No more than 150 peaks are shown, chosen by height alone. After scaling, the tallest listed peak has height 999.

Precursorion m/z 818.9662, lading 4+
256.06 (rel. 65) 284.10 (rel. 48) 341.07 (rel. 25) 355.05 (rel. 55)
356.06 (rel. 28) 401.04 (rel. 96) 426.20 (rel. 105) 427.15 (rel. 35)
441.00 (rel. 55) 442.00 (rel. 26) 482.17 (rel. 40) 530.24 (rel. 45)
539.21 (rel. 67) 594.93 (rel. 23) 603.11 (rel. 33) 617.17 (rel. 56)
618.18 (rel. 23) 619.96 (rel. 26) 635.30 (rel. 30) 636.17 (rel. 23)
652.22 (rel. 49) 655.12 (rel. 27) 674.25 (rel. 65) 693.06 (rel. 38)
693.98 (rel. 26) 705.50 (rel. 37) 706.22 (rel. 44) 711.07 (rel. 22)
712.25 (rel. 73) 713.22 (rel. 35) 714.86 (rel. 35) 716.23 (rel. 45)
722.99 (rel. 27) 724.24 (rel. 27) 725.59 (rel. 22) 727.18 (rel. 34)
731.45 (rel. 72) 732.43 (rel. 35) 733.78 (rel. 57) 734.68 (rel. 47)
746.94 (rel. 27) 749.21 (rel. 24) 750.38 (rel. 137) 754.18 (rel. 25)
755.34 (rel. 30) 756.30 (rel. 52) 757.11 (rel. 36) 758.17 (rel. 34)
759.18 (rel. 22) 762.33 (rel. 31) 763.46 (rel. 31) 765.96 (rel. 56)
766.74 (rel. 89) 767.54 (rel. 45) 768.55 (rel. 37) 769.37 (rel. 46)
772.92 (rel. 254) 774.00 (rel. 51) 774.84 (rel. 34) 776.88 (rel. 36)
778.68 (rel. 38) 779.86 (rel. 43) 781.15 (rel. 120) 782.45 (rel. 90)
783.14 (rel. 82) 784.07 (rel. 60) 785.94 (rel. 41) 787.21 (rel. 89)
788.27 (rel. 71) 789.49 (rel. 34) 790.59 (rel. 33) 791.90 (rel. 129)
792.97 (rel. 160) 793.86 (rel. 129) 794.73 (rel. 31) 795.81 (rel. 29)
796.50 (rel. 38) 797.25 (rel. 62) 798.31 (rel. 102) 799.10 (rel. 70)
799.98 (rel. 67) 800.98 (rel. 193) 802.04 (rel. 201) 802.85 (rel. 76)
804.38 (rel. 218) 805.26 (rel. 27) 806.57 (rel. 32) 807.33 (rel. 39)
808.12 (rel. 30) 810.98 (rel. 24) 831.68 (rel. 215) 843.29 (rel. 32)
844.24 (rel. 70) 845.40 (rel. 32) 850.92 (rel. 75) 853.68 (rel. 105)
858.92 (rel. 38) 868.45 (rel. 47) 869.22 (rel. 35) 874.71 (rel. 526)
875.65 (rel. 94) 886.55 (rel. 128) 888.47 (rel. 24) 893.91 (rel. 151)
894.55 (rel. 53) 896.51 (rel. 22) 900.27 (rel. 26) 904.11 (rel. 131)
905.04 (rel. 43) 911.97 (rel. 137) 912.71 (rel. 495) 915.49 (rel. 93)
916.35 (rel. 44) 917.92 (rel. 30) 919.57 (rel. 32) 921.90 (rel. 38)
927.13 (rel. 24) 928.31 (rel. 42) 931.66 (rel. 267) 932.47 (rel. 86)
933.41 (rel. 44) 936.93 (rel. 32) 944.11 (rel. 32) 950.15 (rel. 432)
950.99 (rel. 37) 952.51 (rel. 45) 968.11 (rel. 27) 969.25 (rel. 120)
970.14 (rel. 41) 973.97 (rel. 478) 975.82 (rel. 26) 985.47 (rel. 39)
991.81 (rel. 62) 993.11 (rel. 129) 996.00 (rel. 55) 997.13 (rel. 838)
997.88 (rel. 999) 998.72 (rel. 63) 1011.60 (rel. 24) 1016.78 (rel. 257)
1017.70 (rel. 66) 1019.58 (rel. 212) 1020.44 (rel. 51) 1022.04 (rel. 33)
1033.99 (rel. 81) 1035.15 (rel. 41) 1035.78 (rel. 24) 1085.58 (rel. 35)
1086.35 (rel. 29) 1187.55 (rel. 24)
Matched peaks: 284.10 is b2; 401.04 is y3; 426.20 is b4; 427.15 is b4 isotope; 530.24 is y4; 750.38 is y23+++; 782.45 is b15++; 831.68 is y25+++; 874.71 is y26+++; 886.55 is b17-H2O++ or b27+++; 896.51 is b8; 904.11 is y18++; 915.49 is y9; 916.35 is y9 isotope; 950.15 is y28+++; 973.97 is y29+++; 997.13 is y30+++
Top candidate: [Carbamidomethyl]-LLAALLEDEGGNGRPLLQAAKGLAGAVSELLR
Probability: 80%

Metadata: The peptides come from proteins digested with trypsin. Dissociation method: CID. MS2 resolution: low (0.5 m/z tolerance).